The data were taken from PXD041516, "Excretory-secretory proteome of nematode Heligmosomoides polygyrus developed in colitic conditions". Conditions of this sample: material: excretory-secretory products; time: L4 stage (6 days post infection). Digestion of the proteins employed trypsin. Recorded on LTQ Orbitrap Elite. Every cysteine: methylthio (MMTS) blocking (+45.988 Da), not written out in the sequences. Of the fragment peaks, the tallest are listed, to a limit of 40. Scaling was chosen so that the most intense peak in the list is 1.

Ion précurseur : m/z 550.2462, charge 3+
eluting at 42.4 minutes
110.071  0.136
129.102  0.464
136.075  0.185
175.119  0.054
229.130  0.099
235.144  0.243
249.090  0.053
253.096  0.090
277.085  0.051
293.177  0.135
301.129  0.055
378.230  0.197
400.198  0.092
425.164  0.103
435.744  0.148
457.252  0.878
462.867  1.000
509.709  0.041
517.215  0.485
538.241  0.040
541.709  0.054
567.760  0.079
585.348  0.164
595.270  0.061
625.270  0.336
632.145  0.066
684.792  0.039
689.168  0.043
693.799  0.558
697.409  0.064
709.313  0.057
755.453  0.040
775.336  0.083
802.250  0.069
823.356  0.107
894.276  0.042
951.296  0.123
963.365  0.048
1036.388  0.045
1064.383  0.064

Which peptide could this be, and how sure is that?
VYHDCDDGIKPGQR [99%]

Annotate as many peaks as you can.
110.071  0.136 imm H
129.102  0.464 ?
136.075  0.185 imm Y
175.119  0.054 y1+
229.130  0.099 y4++
235.144  0.243 a2+
249.090  0.053 ?
253.096  0.090 ?
277.085  0.051 ?
293.177  0.135 y5++
301.129  0.055 int YH
378.230  0.197 y7++
400.198  0.092 b3+
425.164  0.103 ?
435.744  0.148 y8++
457.252  0.878 y4+
462.867  1.000 y12+++
509.709  0.041 ?
517.215  0.485 ?
538.241  0.040 ?
541.709  0.054 ?
567.760  0.079 y10++
585.348  0.164 y5+
595.270  0.061 ?
625.270  0.336 y11++
632.145  0.066 ?
684.792  0.039 y12-H2O++
689.168  0.043 ?
693.799  0.558 y12++
697.409  0.064 ?
709.313  0.057 ?
755.453  0.040 y7+
775.336  0.083 y13++
802.250  0.069 ?
823.356  0.107 ?
894.276  0.042 b7+
951.296  0.123 b8+
963.365  0.048 ?
1036.388  0.045 a9+
1064.383  0.064 b9+